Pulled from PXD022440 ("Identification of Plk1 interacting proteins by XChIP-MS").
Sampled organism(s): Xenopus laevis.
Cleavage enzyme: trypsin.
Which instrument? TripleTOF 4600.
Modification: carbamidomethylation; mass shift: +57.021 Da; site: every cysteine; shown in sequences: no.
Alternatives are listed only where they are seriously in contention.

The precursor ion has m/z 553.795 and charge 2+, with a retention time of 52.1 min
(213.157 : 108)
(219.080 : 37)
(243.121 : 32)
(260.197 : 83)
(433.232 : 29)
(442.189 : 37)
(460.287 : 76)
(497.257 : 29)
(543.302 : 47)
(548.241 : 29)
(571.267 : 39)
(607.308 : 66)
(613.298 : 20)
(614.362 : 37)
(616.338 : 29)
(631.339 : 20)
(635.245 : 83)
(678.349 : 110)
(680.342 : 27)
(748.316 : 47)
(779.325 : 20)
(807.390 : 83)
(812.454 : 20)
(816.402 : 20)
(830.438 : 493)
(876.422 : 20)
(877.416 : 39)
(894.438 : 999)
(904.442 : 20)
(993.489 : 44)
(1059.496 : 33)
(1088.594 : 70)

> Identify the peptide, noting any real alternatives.
LVSEAM[+15.9949]AELK (confident)

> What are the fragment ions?
213.157  b2
219.080  internal AM[+15.9949]
260.197  y2
497.257  y9 2+
607.308  y5
678.349  y6
807.390  y7
876.422  y8-H2O
894.438  y8
993.489  y9

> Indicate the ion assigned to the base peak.
The peak at m/z 894.438 comes from y8, that is, the last 8 residues (SEAMAELK), charge 1+.

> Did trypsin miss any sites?
No.

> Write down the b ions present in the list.
b2.

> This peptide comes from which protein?
Malate dehydrogenase (mdh2.L, Q6B4U5), residues 315 to 324.